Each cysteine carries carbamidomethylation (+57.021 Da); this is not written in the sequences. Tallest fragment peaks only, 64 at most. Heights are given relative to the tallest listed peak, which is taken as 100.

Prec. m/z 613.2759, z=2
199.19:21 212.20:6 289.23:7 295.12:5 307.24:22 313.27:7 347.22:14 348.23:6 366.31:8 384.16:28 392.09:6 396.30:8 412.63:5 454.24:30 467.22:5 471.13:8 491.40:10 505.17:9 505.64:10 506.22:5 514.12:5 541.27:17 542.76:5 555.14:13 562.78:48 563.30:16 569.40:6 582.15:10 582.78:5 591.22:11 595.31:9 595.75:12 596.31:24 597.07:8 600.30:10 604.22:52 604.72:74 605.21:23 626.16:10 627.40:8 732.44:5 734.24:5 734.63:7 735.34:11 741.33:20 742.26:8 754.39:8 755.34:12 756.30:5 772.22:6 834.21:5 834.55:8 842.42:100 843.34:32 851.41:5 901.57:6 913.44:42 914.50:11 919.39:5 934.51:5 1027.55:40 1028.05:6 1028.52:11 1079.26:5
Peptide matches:
1. TPNASEATFCK	medium, 65%
2. TPNATEASFCK	very low, 30%
The fragments do not clearly separate these candidates.
Precursor neutral mass: 1224.537 Da
Labelled peaks, assuming the first:
| m/z | ion |
|---|---|
| 199.19 | b2 |
| 289.23 | y2-H2O |
| 295.12 | b3-H2O |
| 307.24 | y2 |
| 313.27 | b3 |
| 366.31 | b4-H2O |
| 384.16 | b4 |
| 454.24 | y3 |
| 471.13 | b5 |
| 555.14 | y4 |
| 562.78 | y10(2+) |
| 582.15 | b6-H2O |
| 600.30 | b6 |
| 604.72 | prec-H2O(2+) |
| 626.16 | y5 |
| 754.39 | b8-H2O |
| 755.34 | y6 |
| 756.30 | y6 13C |
| 772.22 | b8 |
| 842.42 | y7 |
| 843.34 | y7 13C |
| 901.57 | b9-H2O |
| 913.44 | y8 |
| 914.50 | y8 13C |
| 919.39 | b9 |
| 1027.55 | y9 |

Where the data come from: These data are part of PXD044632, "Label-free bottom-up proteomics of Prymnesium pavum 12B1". Species of origin: Prymnesium parvum. Bottom-up label-free proteomics of the haptophyte alga Prymnesium parvum strain 12B1, aimed at finding tryptic peptides that confirm expression of the putative giant PKZILLA polyketide synthase proteins. One cell pellet was digested and injected three times as technical replicates. The digesting enzyme was trypsin. Recorded with CID fragmentation (instrument: Orbitrap Fusion). Fragment tolerance: 0.5 m/z.